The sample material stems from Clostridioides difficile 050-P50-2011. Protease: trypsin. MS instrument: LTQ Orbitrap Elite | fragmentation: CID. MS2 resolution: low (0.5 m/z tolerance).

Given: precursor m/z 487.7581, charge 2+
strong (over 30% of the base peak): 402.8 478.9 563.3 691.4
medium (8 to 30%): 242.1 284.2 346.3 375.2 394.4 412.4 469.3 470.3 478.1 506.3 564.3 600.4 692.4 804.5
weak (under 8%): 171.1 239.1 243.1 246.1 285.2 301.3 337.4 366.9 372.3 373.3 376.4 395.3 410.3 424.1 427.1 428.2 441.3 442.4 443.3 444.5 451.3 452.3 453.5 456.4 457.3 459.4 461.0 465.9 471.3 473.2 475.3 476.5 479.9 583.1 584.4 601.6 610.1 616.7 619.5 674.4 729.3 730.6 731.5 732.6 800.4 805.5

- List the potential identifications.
  GLIQGMEAR
Estimated probability: 99%

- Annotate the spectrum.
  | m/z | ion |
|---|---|
| 171.1 | b2 |
| 246.1 | y2 |
| 284.2 | b3 |
| 346.3 | y6²⁺ |
| 375.2 | y3 |
| 376.4 | y3 M+1 |
| 402.8 | y7²⁺ |
| 412.4 | b4 |
| 451.3 | b5-H2O |
| 452.3 | b5-NH3 |
| 469.3 | b5 |
| 478.9 | parent-H2O²⁺ |
| 506.3 | y4 |
| 563.3 | y5 |
| 564.3 | y5 M+1 |
| 600.4 | b6 |
| 601.6 | b6 M+1 |
| 674.4 | y6-NH3 |
| 691.4 | y6 |
| 692.4 | y6 M+1 |
| 729.3 | b7 |
| 800.4 | b8 |
| 804.5 | y7 |
| 805.5 | y7 M+1 |

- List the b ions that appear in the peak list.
  b2, b3, b4, b5, b6, b7 and b8.

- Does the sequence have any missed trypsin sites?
  No.